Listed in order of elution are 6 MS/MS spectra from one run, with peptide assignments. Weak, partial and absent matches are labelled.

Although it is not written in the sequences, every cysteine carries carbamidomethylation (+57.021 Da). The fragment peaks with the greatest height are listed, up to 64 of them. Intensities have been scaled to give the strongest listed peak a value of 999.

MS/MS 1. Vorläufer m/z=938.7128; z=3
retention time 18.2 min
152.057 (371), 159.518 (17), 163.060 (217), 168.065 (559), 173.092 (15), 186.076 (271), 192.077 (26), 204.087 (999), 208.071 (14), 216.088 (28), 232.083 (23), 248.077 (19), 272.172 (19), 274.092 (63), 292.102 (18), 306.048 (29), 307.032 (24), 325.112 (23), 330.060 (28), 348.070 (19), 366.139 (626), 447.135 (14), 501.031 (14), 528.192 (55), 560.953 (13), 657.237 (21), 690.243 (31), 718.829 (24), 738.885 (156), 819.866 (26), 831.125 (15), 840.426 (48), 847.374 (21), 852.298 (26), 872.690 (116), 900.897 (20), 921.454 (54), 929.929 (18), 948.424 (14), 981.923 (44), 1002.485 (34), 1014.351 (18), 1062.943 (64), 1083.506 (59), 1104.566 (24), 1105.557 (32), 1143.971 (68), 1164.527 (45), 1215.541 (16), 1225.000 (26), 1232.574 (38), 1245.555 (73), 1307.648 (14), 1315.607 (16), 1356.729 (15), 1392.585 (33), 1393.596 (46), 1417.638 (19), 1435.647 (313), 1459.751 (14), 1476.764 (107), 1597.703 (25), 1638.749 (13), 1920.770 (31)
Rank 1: ANVTSENNMPR carrying about 1582 Da of N-glycan of unsettled composition
Chance of being right: 90%
Peaks accounted for:
152.057 (371) unassigned, 159.518 (17) unassigned, 163.060 (217) unassigned, 168.065 (559) HexNAc-2H2O oxonium, 173.092 (15) unassigned, 186.076 (271) HexNAc-H2O oxonium, 192.077 (26) unassigned, 204.087 (999) HexNAc oxonium, 208.071 (14) unassigned, 216.088 (28) unassigned, 232.083 (23) unassigned, 248.077 (19) unassigned, 272.172 (19) y2, 274.092 (63) unassigned, 292.102 (18) unassigned, 306.048 (29) unassigned, 307.032 (24) unassigned, 325.112 (23) unassigned, 330.060 (28) unassigned, 348.070 (19) unassigned, 366.139 (626) HexHexNAc oxonium, 447.135 (14) unassigned, 501.031 (14) unassigned, 528.192 (55) Hex2HexNAc oxonium, 560.953 (13) unassigned, 657.237 (21) unassigned, 690.243 (31) unassigned, 718.829 (24) unassigned, 738.885 (156) unassigned, 819.866 (26) Y2²⁺, 831.125 (15) unassigned, 840.426 (48) unassigned, 847.374 (21) y7, 852.298 (26) unassigned, 872.690 (116) unassigned, 900.897 (20) Y3²⁺, 921.454 (54) unassigned, 929.929 (18) unassigned, 948.424 (14) y8, 981.923 (44) Y4²⁺, 1002.485 (34) unassigned, 1014.351 (18) unassigned, 1062.943 (64) Y5²⁺, 1083.506 (59) unassigned, 1104.566 (24) unassigned, 1105.557 (32) unassigned, 1143.971 (68) unassigned, 1164.527 (45) unassigned, 1215.541 (16) unassigned, 1225.000 (26) unassigned, 1232.574 (38) Y0, 1245.555 (73) unassigned, 1307.648 (14) unassigned, 1315.607 (16) unassigned, 1356.729 (15) unassigned, 1392.585 (33) unassigned, 1393.596 (46) unassigned, 1417.638 (19) unassigned, 1435.647 (313) Y1, 1459.751 (14) unassigned, 1476.764 (107) unassigned, 1597.703 (25) unassigned, 1638.749 (13) Y2, 1920.770 (31) unassigned

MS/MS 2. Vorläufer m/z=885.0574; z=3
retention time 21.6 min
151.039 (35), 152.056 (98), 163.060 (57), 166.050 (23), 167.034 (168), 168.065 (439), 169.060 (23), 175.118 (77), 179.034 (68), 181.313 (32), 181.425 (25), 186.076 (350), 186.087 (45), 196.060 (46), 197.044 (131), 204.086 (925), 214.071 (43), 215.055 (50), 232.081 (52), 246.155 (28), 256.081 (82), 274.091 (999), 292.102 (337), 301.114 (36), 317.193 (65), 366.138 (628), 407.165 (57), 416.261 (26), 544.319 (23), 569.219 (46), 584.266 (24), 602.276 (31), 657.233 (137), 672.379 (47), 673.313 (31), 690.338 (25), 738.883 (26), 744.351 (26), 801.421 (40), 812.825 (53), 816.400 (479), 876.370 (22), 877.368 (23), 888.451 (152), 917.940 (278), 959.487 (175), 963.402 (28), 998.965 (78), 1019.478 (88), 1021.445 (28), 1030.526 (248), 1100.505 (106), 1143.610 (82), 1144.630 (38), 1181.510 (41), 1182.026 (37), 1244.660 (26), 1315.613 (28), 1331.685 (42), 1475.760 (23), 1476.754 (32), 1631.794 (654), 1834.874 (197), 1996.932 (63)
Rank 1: GQDSTIAASEQQVAAR, carrying O-linked sugar of composition HexNAc2Hex2NeuAc1 (+1021.360 Da) at an undetermined site
Chance of being right: 90%
Peaks accounted for:
151.039 (35) unassigned, 152.056 (98) unassigned, 163.060 (57) unassigned, 166.050 (23) unassigned, 167.034 (168) unassigned, 168.065 (439) HexNAc-2H2O oxonium, 169.060 (23) b2-NH3, 175.118 (77) y1, 179.034 (68) unassigned, 181.313 (32) unassigned, 181.425 (25) unassigned, 186.076 (350) HexNAc-H2O oxonium, 186.087 (45) b2, 196.060 (46) unassigned, 197.044 (131) unassigned, 204.086 (925) HexNAc oxonium, 214.071 (43) unassigned, 215.055 (50) unassigned, 232.081 (52) unassigned, 246.155 (28) y2, 256.081 (82) unassigned, 274.091 (999) NeuAc-H2O oxonium, 292.102 (337) NeuAc oxonium, 301.114 (36) b3, 317.193 (65) y3, 366.138 (628) HexHexNAc oxonium, 407.165 (57) unassigned, 416.261 (26) y4, 544.319 (23) y5, 569.219 (46) unassigned, 584.266 (24) b6-H2O, 602.276 (31) b6, 657.233 (137) HexHexNAcNeuAc oxonium, 672.379 (47) y6, 673.313 (31) b7, 690.338 (25) unassigned, 738.883 (26) unassigned, 744.351 (26) b8, 801.421 (40) y7, 812.825 (53) unassigned, 816.400 (479) Y0²⁺, 876.370 (22) unassigned, 877.368 (23) unassigned, 888.451 (152) y8, 917.940 (278) Y1²⁺, 959.487 (175) y9, 963.402 (28) unassigned, 998.965 (78) unassigned, 1019.478 (88) unassigned, 1021.445 (28) unassigned, 1030.526 (248) y10, 1100.505 (106) unassigned, 1143.610 (82) y11, 1144.630 (38) unassigned, 1181.510 (41) unassigned, 1182.026 (37) unassigned, 1244.660 (26) y12, 1315.613 (28) b13, 1331.685 (42) y13, 1475.760 (23) unassigned, 1476.754 (32) unassigned, 1631.794 (654) Y0, 1834.874 (197) Y1, 1996.932 (63) unassigned

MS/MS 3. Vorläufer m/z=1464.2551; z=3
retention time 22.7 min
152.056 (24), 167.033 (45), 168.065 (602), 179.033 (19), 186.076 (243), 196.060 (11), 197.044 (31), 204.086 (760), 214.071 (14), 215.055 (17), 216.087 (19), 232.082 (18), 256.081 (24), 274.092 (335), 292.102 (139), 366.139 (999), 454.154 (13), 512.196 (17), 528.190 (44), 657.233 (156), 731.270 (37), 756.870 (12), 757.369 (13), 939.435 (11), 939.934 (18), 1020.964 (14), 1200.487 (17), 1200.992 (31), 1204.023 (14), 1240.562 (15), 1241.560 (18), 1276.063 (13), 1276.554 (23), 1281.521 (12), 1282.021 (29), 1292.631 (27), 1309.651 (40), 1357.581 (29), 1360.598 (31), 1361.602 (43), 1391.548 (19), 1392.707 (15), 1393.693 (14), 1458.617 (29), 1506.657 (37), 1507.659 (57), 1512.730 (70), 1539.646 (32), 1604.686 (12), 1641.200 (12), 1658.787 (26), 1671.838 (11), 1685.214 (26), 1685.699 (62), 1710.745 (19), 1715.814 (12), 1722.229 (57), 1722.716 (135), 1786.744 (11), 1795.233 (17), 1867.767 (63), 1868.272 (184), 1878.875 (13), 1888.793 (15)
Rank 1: unknown

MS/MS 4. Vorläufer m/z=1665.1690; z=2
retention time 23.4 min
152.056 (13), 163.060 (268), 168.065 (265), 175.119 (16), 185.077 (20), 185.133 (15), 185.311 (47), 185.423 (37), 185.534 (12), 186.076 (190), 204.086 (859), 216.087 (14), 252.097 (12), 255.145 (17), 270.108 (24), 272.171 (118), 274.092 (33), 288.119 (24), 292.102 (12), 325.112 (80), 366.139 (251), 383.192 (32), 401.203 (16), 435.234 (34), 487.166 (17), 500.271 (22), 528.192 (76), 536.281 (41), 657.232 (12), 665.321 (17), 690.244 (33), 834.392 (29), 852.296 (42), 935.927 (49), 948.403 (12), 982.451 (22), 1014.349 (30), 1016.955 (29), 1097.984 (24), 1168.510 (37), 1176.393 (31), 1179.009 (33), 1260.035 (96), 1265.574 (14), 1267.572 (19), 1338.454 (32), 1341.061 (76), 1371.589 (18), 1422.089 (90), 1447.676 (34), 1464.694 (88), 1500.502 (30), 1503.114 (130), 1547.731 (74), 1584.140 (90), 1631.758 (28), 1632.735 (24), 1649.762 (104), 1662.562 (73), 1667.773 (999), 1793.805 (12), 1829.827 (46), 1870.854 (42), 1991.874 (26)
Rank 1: EASIVGENETYPR carrying about 1865 Da of N-glycan of unsettled composition
Chance of being right: 90%
Peaks accounted for:
152.056 (13) unassigned, 163.060 (268) unassigned, 168.065 (265) HexNAc-2H2O oxonium, 175.119 (16) y1, 185.077 (20) unassigned, 185.133 (15) unassigned, 185.311 (47) unassigned, 185.423 (37) unassigned, 185.534 (12) unassigned, 186.076 (190) HexNAc-H2O oxonium, 204.086 (859) HexNAc oxonium, 216.087 (14) unassigned, 252.097 (12) unassigned, 255.145 (17) y2-NH3, 270.108 (24) b3-H2O, 272.171 (118) y2, 274.092 (33) unassigned, 288.119 (24) b3, 292.102 (12) unassigned, 325.112 (80) unassigned, 366.139 (251) HexHexNAc oxonium, 383.192 (32) b4-H2O, 401.203 (16) b4, 435.234 (34) y3, 487.166 (17) unassigned, 500.271 (22) b5, 528.192 (76) Hex2HexNAc oxonium, 536.281 (41) y4, 657.232 (12) unassigned, 665.321 (17) y5, 690.244 (33) unassigned, 834.392 (29) Y1²⁺, 852.296 (42) unassigned, 935.927 (49) Y2²⁺, 948.403 (12) y8-NH3, 982.451 (22) unassigned, 1014.349 (30) unassigned, 1016.955 (29) Y3²⁺, 1097.984 (24) Y4²⁺, 1168.510 (37) unassigned, 1176.393 (31) unassigned, 1179.009 (33) Y5²⁺, 1260.035 (96) unassigned, 1265.574 (14) unassigned, 1267.572 (19) unassigned, 1338.454 (32) unassigned, 1341.061 (76) unassigned, 1371.589 (18) unassigned, 1422.089 (90) unassigned, 1447.676 (34) unassigned, 1464.694 (88) Y0, 1500.502 (30) unassigned, 1503.114 (130) unassigned, 1547.731 (74) unassigned, 1584.140 (90) unassigned, 1631.758 (28) unassigned, 1632.735 (24) unassigned, 1649.762 (104) unassigned, 1662.562 (73) unassigned, 1667.773 (999) Y1, 1793.805 (12) unassigned, 1829.827 (46) unassigned, 1870.854 (42) Y2, 1991.874 (26) unassigned

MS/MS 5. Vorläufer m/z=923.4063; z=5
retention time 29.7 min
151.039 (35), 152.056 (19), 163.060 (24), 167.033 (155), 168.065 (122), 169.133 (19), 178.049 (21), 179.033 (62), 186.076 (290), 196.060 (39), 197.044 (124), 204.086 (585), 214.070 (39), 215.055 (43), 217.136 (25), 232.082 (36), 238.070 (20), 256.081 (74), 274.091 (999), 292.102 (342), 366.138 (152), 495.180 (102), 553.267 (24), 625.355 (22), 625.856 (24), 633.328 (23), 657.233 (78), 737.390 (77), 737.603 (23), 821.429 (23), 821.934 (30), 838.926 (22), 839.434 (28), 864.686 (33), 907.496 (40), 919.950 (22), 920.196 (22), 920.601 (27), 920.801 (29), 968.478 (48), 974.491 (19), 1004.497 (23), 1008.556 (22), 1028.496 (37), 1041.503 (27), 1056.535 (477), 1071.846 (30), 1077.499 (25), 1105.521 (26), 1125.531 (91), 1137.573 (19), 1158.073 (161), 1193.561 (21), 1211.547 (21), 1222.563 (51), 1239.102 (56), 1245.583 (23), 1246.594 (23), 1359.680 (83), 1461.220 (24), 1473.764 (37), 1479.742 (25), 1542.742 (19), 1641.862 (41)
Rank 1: no peptide assigned

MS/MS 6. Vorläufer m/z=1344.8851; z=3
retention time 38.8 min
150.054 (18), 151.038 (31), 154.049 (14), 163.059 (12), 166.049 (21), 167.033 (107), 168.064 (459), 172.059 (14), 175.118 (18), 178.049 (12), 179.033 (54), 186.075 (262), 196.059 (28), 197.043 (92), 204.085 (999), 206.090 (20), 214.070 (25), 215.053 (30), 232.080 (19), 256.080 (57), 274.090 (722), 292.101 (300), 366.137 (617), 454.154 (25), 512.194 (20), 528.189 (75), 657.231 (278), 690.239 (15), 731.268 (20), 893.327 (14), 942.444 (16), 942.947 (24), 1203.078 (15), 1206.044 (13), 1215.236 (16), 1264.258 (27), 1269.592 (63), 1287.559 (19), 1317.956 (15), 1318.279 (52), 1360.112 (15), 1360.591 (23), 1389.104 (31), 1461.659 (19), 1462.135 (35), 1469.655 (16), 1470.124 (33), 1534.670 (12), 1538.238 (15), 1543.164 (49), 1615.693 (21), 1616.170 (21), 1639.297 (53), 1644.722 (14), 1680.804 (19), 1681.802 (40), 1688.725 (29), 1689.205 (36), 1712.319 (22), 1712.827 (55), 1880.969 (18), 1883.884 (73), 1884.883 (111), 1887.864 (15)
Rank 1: not identified

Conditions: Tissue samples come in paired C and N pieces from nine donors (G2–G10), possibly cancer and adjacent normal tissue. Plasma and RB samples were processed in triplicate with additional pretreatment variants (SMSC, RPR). Digestion of the proteins employed trypsin. How were the ions fragmented? By HCD.